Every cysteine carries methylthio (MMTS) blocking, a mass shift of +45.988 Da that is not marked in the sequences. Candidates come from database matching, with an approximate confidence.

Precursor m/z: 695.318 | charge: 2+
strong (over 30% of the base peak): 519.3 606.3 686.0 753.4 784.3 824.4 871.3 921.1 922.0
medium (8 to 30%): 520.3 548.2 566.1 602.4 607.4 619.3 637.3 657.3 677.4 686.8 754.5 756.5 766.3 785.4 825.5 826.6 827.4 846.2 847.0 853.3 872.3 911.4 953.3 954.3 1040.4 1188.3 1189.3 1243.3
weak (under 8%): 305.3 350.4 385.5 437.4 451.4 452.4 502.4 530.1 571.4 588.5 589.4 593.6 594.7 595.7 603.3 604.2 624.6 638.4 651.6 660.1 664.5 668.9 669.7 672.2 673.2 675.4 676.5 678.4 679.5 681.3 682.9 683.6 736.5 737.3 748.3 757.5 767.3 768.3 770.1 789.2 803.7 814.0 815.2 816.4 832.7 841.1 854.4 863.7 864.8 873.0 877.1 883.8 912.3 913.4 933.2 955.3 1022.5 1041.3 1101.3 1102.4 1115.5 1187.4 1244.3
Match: DAYSEAFSPFQK (confidence 0.99)
Modified residues: none
Calculated mass: 1388.6248 Da
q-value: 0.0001
Protein match: Small ribosomal subunit protein mS23 (BEMITA_LOCUS6846, A0A9P0AB82)
Fragment ions:
519.3	y4
606.3	y5
753.4	y6
824.4	y7
953.3	y8
1040.4	y9
602.4	y10++
566.1	b5
637.3	b6
784.3	b7
871.3	b8
1115.5	b10
1022.5	y9-H2O
548.2	b5-H2O
619.3	b6-H2O
766.3	b7-H2O
853.3	b8-H2O
686.0	parent-H2O++
520.3	y4 iso1
607.4	y5 iso1
638.4	b6 iso1
754.5	y6 iso1
767.3	b7-H2O iso1
785.4	b7 iso1
825.5	y7 iso1
854.4	b8-H2O iso1
872.3	b8 iso1
1041.3	y9 iso1

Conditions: The sample derives from Bemisia tabaci. Sample details: material: whole adult insects; medium: cotton seedlings. The sample was digested using trypsin. MS used: LTQ Orbitrap Velos. MS2 resolution: low (0.5 m/z tolerance).